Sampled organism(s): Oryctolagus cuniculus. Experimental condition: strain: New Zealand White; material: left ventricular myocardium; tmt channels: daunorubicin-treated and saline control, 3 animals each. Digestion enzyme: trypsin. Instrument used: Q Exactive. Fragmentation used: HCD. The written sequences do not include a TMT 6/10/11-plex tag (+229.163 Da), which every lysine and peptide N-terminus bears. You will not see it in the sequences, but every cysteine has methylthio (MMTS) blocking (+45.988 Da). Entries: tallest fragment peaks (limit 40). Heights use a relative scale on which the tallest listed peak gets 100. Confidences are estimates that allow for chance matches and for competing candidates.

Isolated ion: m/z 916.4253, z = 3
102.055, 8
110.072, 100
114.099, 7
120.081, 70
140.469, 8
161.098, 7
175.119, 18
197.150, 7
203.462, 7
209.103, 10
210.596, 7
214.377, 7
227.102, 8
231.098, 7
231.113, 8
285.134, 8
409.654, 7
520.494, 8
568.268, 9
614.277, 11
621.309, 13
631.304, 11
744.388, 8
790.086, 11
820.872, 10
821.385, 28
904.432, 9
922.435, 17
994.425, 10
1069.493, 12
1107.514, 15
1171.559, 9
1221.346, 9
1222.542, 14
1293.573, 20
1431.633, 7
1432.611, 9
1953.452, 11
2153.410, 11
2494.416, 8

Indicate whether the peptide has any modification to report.
Yes, the peptide is modified: deamidation on N3.

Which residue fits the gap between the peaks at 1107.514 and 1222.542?
gap=115.028; residue=aspartate (D); residue mass=115.027

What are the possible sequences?
1. EFN[Deamidated]AETFTFHADICTLPETER 0.95

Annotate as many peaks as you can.
imm. H: 110.07
imm. F: 120.08
b5: 821.39
y11: 1293.57
y1: 175.12
b6: 922.44
y9: 1107.51
y10: 1222.54
b3: 621.31
b7: 1069.49
y5-17: 614.28
y5: 631.30
y8: 994.43
b12(2+): 820.87
int. HA: 209.10
b6-18: 904.43
int. PE: 227.10
y6: 744.39
int. FH: 285.13
imm. E: 102.06
int. ET: 231.10

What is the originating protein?
Albumin (ALB, P49065), residues 525 to 545.

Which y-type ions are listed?
y1, y5, y6, y8, y9, y10 and y11.

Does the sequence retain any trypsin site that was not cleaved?
Zero.

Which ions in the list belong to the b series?
b3, b5, b6, b7 and b12.